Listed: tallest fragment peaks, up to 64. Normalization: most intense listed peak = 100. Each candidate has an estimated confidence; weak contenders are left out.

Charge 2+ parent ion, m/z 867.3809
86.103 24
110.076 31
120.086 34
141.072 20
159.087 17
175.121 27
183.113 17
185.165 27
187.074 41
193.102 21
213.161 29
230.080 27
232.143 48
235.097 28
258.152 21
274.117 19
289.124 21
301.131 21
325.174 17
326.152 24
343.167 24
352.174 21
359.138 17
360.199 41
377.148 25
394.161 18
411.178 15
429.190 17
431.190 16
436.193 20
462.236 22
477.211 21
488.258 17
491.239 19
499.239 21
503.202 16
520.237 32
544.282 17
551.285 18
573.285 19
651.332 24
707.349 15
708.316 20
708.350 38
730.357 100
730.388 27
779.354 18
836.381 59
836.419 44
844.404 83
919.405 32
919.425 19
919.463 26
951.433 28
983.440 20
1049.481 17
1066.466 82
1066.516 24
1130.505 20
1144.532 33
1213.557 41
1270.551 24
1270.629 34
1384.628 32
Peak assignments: 175.121 = y(1) +R | 232.143 = y(2) +G | 360.199 = y(3) +Q | 488.258 = y(4) +Q | 651.332 = y(5) +Y | 708.350 = y(6) +G | 779.354 = y(7) +A | 836.419 = y(8) +G | 983.440 = y(9) +M(ox) | 1130.505 = y(10) +F | 187.074 = b(2) +GE | 343.167 = y(3)-NH3 | 1066.516 = y(10)-CH4SO | 1066.466 = b(11)-NH3 | 258.152 = a(3) | 352.174 = int GFF | 477.211 = int GYQQ
Hits:
  GEVNGFFM(ox)GAGYQQGR [0.99]
Elemental formula: C75H108N22O24S
Matched intensity: 30%
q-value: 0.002
Precursor neutral mass: 1732.747 Da
Stretches of unproven order: G1-E2, V3-F6

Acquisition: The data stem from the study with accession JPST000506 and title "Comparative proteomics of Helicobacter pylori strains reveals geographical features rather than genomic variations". The sample: organism: Helicobacter pylori. Proteolysis was carried out with trypsin.